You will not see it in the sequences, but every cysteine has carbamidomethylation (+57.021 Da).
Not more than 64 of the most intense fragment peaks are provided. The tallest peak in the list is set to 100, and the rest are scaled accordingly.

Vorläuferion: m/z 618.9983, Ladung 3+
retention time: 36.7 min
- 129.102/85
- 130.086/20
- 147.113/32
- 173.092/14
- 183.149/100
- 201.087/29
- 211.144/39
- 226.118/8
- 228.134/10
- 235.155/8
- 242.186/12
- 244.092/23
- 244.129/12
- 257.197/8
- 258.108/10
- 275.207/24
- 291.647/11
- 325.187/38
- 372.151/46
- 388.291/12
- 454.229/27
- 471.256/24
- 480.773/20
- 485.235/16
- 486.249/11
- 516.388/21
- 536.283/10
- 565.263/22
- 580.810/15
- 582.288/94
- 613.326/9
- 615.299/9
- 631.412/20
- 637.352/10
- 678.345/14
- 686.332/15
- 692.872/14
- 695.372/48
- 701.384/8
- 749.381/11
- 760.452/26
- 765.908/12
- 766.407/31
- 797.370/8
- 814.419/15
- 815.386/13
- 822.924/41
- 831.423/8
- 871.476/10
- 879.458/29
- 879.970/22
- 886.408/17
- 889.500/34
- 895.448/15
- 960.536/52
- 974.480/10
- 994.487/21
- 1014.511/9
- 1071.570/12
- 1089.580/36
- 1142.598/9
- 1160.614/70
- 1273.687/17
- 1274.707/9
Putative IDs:
1. PLNEQIAEAEEDKIKK	99%
Protein match: Secretogranin-3 (SCG3, Q8WXD2) | Residues: 41-56 | Measured neutral mass: 1853.973 Da
Interpreted peaks: y1-H2O (129.102), y1-NH3 (130.086), y1 (147.113), internal AE-CO (173.092), a2 (183.149), internal AE (201.087), b2 (211.144), internal LN (228.134), internal KI (242.186), internal NE (244.092), internal DK (244.129), y2-H2O (257.197), internal EQ (258.108), y2 (275.207), b3 (325.187), internal NEQ (372.151), y3 (388.291), b4 (454.229), y8^2+ (480.773), internal LNEQ (485.235), y4 (516.388), y9-H2O^2+ (536.283), b5-NH3 (565.263), y10^2+ (580.810), b5 (582.288), precursor-NH3^3+ (613.326), y5 (631.412), y11^2+ (637.352), b6-NH3 (678.345), y12-NH3^2+ (692.872), b6 (695.372), y12^2+ (701.384), b7-NH3 (749.381), y6 (760.452), y13^2+ (765.908), b7 (766.407), y14-NH3^2+ (814.419), y14^2+ (822.924), y7 (889.500), b8 (895.448), y8 (960.536), y9-H2O (1071.570), y9 (1089.580), y10-H2O (1142.598), y10 (1160.614), y11 (1273.687)

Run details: This sample is of Homo sapiens origin. Peptides were generated by digestion with trypsin. How were the ions fragmented? By HCD.